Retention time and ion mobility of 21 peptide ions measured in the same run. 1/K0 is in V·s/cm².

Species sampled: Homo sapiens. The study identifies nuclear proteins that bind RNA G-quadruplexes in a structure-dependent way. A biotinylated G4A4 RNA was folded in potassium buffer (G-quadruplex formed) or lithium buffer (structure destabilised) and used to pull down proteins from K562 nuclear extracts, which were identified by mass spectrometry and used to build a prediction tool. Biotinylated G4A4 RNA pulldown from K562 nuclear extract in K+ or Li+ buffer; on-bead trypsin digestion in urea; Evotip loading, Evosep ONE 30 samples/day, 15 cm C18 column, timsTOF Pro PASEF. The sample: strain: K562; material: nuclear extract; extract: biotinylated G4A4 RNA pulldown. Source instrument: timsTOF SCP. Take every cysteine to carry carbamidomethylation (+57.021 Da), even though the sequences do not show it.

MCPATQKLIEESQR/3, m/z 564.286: 19.3 min, 1/K0 0.832
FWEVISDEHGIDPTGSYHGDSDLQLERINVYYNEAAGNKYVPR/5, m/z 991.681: 34.7 min, 1/K0 1.158
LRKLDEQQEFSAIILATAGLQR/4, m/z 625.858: 38.6 min, 1/K0 0.902
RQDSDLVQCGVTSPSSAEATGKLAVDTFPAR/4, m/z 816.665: 26.3 min, 1/K0 1.031
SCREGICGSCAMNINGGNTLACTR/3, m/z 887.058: 20.7 min, 1/K0 0.960
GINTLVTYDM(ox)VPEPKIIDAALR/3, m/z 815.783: 35.1 min, 1/K0 0.953
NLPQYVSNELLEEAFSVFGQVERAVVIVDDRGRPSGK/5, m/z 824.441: 42.8 min, 1/K0 0.980
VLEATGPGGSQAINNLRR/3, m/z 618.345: 19.0 min, 1/K0 0.908
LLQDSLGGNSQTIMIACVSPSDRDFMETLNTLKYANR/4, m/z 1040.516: 40.7 min, 1/K0 1.175
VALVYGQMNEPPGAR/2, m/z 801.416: 23.5 min, 1/K0 1.016
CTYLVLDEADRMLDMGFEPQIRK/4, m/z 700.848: 41.4 min, 1/K0 0.925
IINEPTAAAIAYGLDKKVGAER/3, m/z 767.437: 29.3 min, 1/K0 1.050
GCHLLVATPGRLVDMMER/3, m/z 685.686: 30.5 min, 1/K0 0.871
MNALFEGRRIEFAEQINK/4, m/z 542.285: 26.8 min, 1/K0 0.808
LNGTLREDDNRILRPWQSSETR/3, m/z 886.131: 21.7 min, 1/K0 0.966
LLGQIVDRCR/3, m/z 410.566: 18.1 min, 1/K0 0.711
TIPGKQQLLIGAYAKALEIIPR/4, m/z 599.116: 38.8 min, 1/K0 0.854
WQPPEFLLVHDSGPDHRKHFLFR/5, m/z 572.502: 30.2 min, 1/K0 0.835
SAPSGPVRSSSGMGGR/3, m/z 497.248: 9.5 min, 1/K0 0.757
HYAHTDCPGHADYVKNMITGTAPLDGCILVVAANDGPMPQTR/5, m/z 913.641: 32.7 min, 1/K0 1.102
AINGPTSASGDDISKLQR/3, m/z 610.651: 17.7 min, 1/K0 0.842